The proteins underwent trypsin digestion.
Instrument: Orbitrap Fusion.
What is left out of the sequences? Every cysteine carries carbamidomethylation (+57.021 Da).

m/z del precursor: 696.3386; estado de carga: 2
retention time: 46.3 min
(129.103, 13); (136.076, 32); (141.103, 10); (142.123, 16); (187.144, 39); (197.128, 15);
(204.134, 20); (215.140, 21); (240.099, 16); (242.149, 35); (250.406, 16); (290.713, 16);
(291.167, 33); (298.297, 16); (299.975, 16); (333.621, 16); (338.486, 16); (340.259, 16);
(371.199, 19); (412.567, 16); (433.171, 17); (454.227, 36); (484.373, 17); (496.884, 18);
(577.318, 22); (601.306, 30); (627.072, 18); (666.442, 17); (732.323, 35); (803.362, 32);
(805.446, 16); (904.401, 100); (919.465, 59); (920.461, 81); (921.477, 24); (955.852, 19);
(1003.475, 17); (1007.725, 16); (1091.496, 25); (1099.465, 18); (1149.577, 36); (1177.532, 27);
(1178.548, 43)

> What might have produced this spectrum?
LTSSVTAYDYSGK (confidence 0.99)

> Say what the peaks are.
129.103 [y1-H2O]; 136.076 [imm Y]; 187.144 [a2]; 197.128 [b2-H2O]; 204.134 [y2]; 215.140 [b2]; 291.167 [y3]; 371.199 [b4-H2O]; 454.227 [y4]; 732.323 [y6]; 803.362 [y7]; 904.401 [y8]; 1003.475 [y9]; 1177.532 [y11]